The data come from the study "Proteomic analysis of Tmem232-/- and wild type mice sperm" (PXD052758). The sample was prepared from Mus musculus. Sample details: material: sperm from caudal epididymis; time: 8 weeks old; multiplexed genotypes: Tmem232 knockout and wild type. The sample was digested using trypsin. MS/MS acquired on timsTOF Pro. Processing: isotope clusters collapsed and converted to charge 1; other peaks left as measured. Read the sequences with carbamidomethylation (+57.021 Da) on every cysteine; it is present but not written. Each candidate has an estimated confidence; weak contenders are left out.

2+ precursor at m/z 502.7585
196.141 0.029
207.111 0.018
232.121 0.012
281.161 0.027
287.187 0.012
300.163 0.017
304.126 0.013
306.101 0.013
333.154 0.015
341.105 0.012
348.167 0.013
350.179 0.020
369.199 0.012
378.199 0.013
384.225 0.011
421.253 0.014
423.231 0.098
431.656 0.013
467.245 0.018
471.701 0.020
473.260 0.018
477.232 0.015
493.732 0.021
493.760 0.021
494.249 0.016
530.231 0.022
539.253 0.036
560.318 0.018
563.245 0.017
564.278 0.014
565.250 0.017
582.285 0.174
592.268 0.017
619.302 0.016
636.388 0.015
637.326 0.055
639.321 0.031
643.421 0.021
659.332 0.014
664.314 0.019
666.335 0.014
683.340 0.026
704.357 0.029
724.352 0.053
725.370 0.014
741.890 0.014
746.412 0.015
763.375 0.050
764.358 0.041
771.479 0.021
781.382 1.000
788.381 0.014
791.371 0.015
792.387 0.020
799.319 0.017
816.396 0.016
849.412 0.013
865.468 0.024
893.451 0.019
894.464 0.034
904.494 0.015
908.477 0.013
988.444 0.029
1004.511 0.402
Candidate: no peptide assigned
Measured neutral mass: 1003.502 Da